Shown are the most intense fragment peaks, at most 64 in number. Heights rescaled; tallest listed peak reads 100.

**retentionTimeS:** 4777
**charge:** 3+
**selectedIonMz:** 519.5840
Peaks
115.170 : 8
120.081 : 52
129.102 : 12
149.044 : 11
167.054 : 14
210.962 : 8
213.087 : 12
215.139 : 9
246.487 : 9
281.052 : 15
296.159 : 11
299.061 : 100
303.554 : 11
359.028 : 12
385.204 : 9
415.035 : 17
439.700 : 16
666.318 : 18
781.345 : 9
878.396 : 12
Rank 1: EIAAFFPDFSEQR
Probability: 0.90
Mods: none
Molecular formula: C72H101N17O22
Calculated mass: 1555.7307 Da
Precursor error: -0.3 ppm
Protein match: Nucleoside diphosphate kinase (NME6, A0AAA9TUI5)
Residues: 154-166
What each peak is: 666.318: y5, 781.345: y6, 878.396: y7, 439.700: y7++, 385.204: b4, 296.159: b3-H2O, 215.139: a2, 120.081: immonium F

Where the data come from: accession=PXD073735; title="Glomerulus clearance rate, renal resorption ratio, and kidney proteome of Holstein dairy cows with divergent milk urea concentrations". Organism: Bos taurus. Sample conditions: strain: German Holstein; material: kidney cortex and medulla; medium: total mixed ration, 15% crude protein. Peptides were generated by digestion with trypsin. The mass spectrometer was Q Exactive HF.